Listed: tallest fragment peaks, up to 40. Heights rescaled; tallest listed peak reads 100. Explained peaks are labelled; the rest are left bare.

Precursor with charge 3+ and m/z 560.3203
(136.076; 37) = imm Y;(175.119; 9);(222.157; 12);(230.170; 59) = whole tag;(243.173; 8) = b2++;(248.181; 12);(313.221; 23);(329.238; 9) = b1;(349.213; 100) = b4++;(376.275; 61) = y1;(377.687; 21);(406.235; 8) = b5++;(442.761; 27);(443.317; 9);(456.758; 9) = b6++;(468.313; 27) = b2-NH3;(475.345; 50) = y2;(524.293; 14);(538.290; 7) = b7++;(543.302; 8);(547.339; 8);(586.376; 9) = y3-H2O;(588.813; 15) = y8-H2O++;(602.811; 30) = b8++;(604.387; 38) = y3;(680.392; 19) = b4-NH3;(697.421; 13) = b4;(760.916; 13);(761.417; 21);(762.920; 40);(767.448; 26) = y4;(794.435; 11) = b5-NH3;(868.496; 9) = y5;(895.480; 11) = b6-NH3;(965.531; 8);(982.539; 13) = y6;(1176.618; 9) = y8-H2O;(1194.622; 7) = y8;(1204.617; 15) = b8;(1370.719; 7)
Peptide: [+229.1629]-VRPDNTYEVK[+229.1629]
Certainty: confident
PTMs: a TMT 6/10/11-plex tag on the N-terminus and a TMT 6/10/11-plex tag on K10; Chemical formula: C69[13C]8H125N17[15N]2O22; Calculated monoisotopic mass: 1677.9456 Da; Error: -3.9 ppm; Explained intensity: 72%; Backbone bonds with an ion: 8 of 9; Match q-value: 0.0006; Source protein: Calreticulin (CALR, P27797); Position in protein: 176-185; Stretches of unproven order: P3-D4

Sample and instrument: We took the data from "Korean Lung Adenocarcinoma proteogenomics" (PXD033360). The sample originates from Homo sapiens. Sample details: material: lung tissue; clinical group: never-smoker lung adenocarcinoma without EGFR or ALK alteration; extract: tryptic peptides, high-pH reversed-phase fraction, global proteome; fraction: 16. Proteins were cut into peptides with trypsin. The fragmentation method was HCD, and the measurements were made on Q Exactive.